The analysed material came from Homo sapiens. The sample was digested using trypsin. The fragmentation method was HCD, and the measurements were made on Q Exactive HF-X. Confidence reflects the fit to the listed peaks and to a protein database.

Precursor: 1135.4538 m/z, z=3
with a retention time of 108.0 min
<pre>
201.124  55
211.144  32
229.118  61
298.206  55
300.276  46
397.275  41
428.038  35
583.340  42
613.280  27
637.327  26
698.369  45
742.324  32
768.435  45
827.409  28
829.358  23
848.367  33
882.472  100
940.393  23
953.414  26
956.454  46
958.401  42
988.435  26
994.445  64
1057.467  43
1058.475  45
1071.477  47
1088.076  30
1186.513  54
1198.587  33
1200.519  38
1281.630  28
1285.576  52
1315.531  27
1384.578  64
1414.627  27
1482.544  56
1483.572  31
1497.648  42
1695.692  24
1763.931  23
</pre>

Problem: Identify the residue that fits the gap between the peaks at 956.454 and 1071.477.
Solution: Taking the difference yields 115.023, in agreement with aspartate (D), residue mass 115.027.

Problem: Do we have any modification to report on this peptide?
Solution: Yes. Modification entry: phosphorylation on T15, phosphorylation on S18 and a SILAC label on K29.

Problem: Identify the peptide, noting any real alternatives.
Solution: VEPISEGESEEVEVT[+79.9663]DIS[+79.9663]DEDEEDGEVFK[+4.0251], high

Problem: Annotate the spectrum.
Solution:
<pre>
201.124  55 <a2>
211.144  32 <int. PI>
229.118  61 <b2>
298.206  55 <y2>
300.276  46 <?>
397.275  41 <y3>
428.038  35 <?>
583.340  42 <y5>
613.280  27 <int. PISEGE>
637.327  26 <b6-H2O>
698.369  45 <y6>
742.324  32 <?>
768.435  45 <?>
827.409  28 <y7>
829.358  23 <?>
848.367  33 <?>
882.472  100 <?>
940.393  23 <?>
953.414  26 <?>
956.454  46 <y8>
958.401  42 <?>
988.435  26 <?>
994.445  64 <?>
1057.467  43 <b10>
1058.475  45 <b10 M+1>
1071.477  47 <y9>
1088.076  30 <?>
1186.513  54 <b11>
1198.587  33 <?>
1200.519  38 <y10>
1281.630  28 <?>
1285.576  52 <b12>
1315.531  27 <?>
1384.578  64 <y12-H3PO4>
1414.627  27 <b13>
1482.544  56 <y12>
1483.572  31 <y25^2+>
1497.648  42 <y13-H3PO4>
1695.692  24 <?>
1763.931  23 <?>
</pre>

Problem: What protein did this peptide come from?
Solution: ETS domain-containing transcription factor ERF (ERF, P50548), residues 427 to 455.